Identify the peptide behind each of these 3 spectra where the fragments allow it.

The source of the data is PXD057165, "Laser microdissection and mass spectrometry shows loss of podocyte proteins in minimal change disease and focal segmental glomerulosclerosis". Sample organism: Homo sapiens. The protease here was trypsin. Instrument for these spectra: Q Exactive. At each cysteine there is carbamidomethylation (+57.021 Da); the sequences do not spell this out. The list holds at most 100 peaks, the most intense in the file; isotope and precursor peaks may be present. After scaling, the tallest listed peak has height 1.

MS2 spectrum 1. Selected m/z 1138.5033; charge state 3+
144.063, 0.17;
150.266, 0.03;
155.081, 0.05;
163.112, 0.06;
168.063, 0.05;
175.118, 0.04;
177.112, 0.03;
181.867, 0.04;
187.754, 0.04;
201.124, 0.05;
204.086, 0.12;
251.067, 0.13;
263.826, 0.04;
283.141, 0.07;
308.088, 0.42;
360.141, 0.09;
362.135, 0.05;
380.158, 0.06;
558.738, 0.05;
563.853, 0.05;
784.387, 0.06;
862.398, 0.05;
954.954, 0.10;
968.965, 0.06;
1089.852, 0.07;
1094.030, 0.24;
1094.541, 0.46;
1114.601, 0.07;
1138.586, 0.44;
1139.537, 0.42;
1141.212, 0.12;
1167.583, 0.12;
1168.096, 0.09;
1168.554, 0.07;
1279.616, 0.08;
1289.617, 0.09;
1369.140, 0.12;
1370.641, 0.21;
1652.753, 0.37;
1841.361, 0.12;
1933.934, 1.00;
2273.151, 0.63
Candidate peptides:
#1 YFSYDCGADFPGVPLAPPRHWDDVVCESR picked at isotope +1: 90%
Modified residues: only the fixed ones | Theoretical neutral mass: 3411.5077 Da | Source protein: Laminin subunit beta-2 (LAMB2, P55268) | Protein's organism: Homo sapiens
Annotated peaks: 175.118 [y1], 1652.753 [y13], 862.398 [y14++], 1933.934 [y16], 1094.030 [y19++], 1167.583 [y20++], 1369.140 [y24++], 380.158 [b3-H2O], 283.141 [a2], 1094.541 [y19++ isotope]

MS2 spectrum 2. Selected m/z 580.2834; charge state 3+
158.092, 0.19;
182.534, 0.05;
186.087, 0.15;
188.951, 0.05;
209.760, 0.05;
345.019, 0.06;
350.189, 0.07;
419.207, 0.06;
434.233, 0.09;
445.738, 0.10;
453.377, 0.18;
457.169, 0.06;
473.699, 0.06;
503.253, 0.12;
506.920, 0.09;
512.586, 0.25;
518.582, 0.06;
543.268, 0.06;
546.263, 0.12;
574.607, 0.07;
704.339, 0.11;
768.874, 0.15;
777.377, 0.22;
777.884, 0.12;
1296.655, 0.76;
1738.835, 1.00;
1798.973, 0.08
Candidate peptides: not identified

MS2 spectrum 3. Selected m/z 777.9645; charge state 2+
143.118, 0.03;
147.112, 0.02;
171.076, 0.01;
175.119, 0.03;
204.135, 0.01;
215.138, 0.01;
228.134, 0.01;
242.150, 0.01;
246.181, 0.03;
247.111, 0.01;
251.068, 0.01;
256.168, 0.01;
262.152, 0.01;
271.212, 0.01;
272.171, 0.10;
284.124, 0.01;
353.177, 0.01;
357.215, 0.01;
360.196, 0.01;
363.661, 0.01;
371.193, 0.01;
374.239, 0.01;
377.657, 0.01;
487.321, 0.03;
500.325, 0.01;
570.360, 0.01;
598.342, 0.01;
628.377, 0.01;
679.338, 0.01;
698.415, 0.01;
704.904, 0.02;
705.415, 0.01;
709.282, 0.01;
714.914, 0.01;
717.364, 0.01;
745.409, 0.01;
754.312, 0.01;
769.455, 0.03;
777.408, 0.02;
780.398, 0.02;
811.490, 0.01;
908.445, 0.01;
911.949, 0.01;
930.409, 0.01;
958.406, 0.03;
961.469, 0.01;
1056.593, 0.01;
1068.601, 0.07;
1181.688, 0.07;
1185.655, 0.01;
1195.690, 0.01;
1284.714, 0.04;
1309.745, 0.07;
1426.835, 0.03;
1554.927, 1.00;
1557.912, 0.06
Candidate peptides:
#1 K[Methyl]KVEAQLQELQVK: 65%
#2 KK[Methyl]VEAQLQELQVK: 20%
Source protein: Myosin-9 (MYH9, P35579) | Protein's organism: Homo sapiens
Annotated peaks for the first candidate: 147.112 [y1], 246.181 [y2], 374.239 [y3], 487.321 [y4], 1056.593 [y9], 1185.655 [y10], 1284.714 [y11], 271.212 [b2], 570.360 [b5], 698.415 [b6], 811.490 [b7], 1068.601 [b9], 1181.688 [b10], 1309.745 [b11], 704.904 [b12++], 357.215 [y3-NH3], 769.455 [parent-NH3++], 1554.927 [parent], 371.193 [internal LQE]